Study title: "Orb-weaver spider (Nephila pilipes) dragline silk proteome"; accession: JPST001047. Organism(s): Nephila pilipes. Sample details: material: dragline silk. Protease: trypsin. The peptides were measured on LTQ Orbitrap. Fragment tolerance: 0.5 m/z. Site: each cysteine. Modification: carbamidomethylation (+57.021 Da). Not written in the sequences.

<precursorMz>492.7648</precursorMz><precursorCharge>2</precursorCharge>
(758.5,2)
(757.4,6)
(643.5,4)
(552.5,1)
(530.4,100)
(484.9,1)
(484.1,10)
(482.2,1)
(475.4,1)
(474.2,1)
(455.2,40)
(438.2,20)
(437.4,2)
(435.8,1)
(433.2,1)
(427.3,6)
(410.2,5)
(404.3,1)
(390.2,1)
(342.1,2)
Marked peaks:
y6	530.4
b5	455.2
b5-NH3	438.2
precursor-H2O++	484.1
y8	757.4
y7	643.5
b5-H2O	437.4
y8 isotope	758.5
Call: GGLNIPSGGGR
ID confidence: very high, 99%
Modifications: none
Calculated monoisotopic mass: 983.5148 Da
Backbone bonds with an ion: 3 of 10
Termini: one end was not made by the enzyme
Stretches of unproven order: G1-L3, P6-R11